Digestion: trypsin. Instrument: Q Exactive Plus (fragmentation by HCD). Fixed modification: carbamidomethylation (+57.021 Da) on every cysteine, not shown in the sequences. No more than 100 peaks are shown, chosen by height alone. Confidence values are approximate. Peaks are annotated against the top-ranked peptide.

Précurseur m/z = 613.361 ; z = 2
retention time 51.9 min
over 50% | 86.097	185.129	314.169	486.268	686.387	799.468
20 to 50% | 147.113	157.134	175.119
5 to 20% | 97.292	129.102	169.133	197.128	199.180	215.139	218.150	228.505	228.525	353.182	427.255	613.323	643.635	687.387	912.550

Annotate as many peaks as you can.
175.119 y1 +R, 486.268 y4 +PVD, 686.387 y6 +SI, 799.468 y7 +L, 912.550 y8 +I, 185.129 b2 +LA, 314.169 b3 +E, 427.255 b4 +I, 157.134 a2, 169.133 int. PV-CO, 197.128 int. PV, 86.097 L/I immonium, 687.387 y6 isotope

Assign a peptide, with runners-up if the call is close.
1. LAEILSIPVDR (almost certain, 99%)

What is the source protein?
Bifunctional enzyme IspD/IspF (ispDF, B8GW85), residues 340 to 350.

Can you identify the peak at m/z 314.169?
What appears at m/z 314.169 is b3, namely the first 3 residues (LAE), charge 1+.

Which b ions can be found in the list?
b2, b3 and b4.

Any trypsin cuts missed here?
There are none.